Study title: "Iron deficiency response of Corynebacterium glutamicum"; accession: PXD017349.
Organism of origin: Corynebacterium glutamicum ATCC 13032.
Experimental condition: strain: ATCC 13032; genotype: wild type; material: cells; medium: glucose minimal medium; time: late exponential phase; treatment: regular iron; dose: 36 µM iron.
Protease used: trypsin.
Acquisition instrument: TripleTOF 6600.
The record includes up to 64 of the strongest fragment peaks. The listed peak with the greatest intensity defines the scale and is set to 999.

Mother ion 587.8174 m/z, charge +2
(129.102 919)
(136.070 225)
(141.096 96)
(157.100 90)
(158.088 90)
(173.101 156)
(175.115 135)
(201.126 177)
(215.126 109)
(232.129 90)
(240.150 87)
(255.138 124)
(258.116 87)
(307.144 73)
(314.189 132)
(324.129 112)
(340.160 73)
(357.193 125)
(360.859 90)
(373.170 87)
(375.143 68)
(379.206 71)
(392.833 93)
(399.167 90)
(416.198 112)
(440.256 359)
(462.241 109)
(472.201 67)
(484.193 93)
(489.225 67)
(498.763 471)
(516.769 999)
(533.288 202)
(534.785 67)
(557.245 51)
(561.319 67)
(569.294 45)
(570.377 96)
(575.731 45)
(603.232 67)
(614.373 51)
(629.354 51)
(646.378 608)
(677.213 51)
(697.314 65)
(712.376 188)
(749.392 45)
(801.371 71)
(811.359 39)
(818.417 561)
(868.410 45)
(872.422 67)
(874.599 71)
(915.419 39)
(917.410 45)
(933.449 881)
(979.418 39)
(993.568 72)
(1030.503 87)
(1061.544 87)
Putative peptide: LKDGDIAMVGR (0.99)
Mods: none; Chemical formula: C49H87N15O16S; Mass error: +2.3 ppm; Matched intensity: 28%; Backbone bonds with an ion: 6 of 10; Protein match: DNA-directed RNA polymerase subunit beta (rpoB, Q8NT26); Order not fixed by the main ion series: G4-D5, M8-R11
Fragment ions:
(129.102 919) "none"
(136.070 225) "none"
(141.096 96) "none"
(157.100 90) "none"
(158.088 90) "none"
(173.101 156) "none"
(175.115 135) "none"
(201.126 177) "none"
(215.126 109) "none"
(232.129 90) "none"
(240.150 87) "none"
(255.138 124) "none"
(258.116 87) "none"
(307.144 73) "none"
(314.189 132) "none"
(324.129 112) "none"
(340.160 73) "none"
(357.193 125) "b7^2"
(360.859 90) "none"
(373.170 87) "none"
(375.143 68) "none"
(379.206 71) "none"
(392.833 93) "none"
(399.167 90) "none"
(416.198 112) "none"
(440.256 359) "none"
(462.241 109) "y4"
(472.201 67) "none"
(484.193 93) "none"
(489.225 67) "none"
(498.763 471) "none"
(516.769 999) "none"
(533.288 202) "y5"
(534.785 67) "none"
(557.245 51) "none"
(561.319 67) "none"
(569.294 45) "none"
(570.377 96) "none"
(575.731 45) "none"
(603.232 67) "none"
(614.373 51) "none"
(629.354 51) "y6-NH3"
(646.378 608) "y6"
(677.213 51) "none"
(697.314 65) "none"
(712.376 188) "none"
(749.392 45) "none"
(801.371 71) "none"
(811.359 39) "none"
(818.417 561) "y8"
(868.410 45) "none"
(872.422 67) "none"
(874.599 71) "none"
(915.419 39) "y9-H2O"
(917.410 45) "none"
(933.449 881) "y9"
(979.418 39) "none"
(993.568 72) "none"
(1030.503 87) "none"
(1061.544 87) "y10"